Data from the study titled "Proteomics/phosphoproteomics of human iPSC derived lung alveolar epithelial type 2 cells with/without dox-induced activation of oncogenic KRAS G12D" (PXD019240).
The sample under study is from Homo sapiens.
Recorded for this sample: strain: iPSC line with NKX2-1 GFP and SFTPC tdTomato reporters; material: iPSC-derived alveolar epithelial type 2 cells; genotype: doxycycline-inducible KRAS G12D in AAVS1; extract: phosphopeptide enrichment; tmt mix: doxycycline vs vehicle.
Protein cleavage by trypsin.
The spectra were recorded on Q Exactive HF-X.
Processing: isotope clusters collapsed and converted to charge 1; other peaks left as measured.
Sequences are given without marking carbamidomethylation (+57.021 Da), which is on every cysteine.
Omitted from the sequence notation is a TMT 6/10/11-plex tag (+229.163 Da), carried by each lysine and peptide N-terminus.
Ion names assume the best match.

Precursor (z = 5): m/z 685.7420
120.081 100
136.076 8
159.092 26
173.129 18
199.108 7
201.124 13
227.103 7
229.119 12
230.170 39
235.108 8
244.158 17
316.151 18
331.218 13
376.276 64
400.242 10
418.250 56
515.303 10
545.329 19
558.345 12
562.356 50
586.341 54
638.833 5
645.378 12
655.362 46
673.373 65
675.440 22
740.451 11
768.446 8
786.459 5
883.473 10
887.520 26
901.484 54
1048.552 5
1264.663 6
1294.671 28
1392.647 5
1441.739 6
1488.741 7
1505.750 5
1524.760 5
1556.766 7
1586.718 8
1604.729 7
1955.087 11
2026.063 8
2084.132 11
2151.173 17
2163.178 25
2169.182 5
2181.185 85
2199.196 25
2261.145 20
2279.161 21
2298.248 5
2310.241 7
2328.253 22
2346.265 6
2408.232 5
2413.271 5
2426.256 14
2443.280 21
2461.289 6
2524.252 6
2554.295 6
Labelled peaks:
ion	m/z
y1 +K	376.276
y2 +W	562.356
y3 +L	675.440
y5 +PD	887.520
b1 +T	331.218
b2 +S	418.250
b3 +P	515.303
b4 +A	586.341
b5 +S	673.373
b6 +L	786.459
b7 +D	901.484
b8 +F	1048.552
y2-NH3	545.329
y16-H3PO4	2279.161
b2-H2O	400.242
b5-H2O	655.362
b6-H2O	768.446
b7-H2O	883.473
a4	558.345
a5	645.378
internal-SL-CO	173.129
internal-PE-CO	199.108
internal-SL	201.124
internal-PE	227.103
internal-LD	229.119
internal-SLD	316.151
imm(F)	120.081
imm(W)	159.092
cleaved tag	230.170
Match: TSPASLDFPES(ph)QKSSRGGS(ph)PDLWK (prob. 25%) / TSPASLDFPESQKS(ph)SRGGS(ph)PDLWK (prob. 25%) / TSPASLDFPESQKSS(ph)RGGS(ph)PDLWK (prob. 20%) / TSPASLDFPES(ph)QKS(ph)SRGGSPDLWK (prob. 10%) / something unlisted (prob. 20%)
Protein match: Chromosome alignment-maintaining phosphoprotein 1 (CHAMP1, Q96JM3)
Location: 458-481
Protein's organism: Homo sapiens